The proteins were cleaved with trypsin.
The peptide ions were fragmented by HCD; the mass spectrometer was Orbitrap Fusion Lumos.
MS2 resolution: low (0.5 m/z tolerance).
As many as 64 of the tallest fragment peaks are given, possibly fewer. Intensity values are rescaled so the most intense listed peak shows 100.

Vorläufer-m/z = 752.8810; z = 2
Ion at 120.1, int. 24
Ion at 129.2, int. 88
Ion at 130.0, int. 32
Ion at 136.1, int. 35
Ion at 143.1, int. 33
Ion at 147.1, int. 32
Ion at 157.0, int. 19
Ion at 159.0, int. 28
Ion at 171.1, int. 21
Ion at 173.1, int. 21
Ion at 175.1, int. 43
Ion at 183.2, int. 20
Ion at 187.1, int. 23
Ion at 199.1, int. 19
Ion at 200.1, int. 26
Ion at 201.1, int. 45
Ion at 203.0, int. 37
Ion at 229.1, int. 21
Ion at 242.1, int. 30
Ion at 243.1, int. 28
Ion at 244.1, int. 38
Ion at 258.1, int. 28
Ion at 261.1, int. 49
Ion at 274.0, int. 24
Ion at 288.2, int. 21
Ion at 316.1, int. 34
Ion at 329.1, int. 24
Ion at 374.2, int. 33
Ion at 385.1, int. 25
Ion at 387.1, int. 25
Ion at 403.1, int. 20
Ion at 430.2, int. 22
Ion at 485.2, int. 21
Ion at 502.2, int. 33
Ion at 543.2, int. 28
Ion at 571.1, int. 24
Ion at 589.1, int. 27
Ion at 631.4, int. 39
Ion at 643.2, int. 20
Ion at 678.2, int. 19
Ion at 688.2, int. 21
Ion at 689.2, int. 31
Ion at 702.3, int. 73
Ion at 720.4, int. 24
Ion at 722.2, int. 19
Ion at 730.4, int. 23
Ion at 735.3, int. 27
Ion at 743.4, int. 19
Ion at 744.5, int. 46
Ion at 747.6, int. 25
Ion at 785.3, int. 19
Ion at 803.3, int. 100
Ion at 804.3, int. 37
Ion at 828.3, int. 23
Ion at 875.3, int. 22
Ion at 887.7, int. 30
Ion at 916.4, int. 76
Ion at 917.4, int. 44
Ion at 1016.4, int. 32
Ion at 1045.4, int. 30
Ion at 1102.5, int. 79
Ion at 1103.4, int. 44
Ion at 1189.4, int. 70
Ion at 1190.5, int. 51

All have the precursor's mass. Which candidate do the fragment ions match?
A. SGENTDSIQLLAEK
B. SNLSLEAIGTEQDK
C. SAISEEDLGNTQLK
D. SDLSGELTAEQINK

The answer is D, SDLSGELTAEQINK.

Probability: 0.99
Assignments: 803.3 y7 | 1102.5 y10 | 916.4 y8 | 702.3 y6 or b7 | 1189.4 y11 | 1190.5 y11 isotope | 261.1 y2 | 917.4 y8 isotope | 1103.4 y10 isotope | 175.1 a2 | 631.4 y5 | 203.0 b2 | 804.3 y7 isotope | 316.1 b3 | 374.2 y3 | 502.2 y4 | 147.1 y1 | 1045.4 y9 | 589.1 b6 | 385.1 b4-H2O | 571.1 b6-H2O | 485.2 y4-NH3 | 288.2 a3 | 403.1 b4 | 785.3 b8-H2O